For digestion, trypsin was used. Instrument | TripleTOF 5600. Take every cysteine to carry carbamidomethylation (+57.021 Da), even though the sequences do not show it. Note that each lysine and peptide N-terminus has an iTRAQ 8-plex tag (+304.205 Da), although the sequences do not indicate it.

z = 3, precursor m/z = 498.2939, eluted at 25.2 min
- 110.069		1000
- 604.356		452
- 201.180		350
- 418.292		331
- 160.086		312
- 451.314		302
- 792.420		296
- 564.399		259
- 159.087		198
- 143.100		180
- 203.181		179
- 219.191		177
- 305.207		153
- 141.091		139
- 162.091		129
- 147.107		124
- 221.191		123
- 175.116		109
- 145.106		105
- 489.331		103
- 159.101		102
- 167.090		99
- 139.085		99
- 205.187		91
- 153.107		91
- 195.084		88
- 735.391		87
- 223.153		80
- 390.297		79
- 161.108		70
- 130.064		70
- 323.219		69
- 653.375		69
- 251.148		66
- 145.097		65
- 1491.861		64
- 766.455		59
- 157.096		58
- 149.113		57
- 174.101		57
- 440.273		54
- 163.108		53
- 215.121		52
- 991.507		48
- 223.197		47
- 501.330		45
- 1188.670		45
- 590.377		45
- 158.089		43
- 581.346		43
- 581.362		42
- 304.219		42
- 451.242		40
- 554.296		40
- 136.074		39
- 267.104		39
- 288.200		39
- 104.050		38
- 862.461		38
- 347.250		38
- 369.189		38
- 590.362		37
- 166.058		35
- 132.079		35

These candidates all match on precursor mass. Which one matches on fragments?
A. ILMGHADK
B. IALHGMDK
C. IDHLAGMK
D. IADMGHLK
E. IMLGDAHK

D: IADMGHLK.

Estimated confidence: almost certain, 99%
Peaks accounted for:
* 110.069 = Imm-H
* 604.356 = b3
* 418.292 = b1
* 451.314 = y1
* 792.420 = b5
* 564.399 = y2
* 489.331 = b2
* 735.391 = b4
* 390.297 = a1
* 104.050 = Imm-M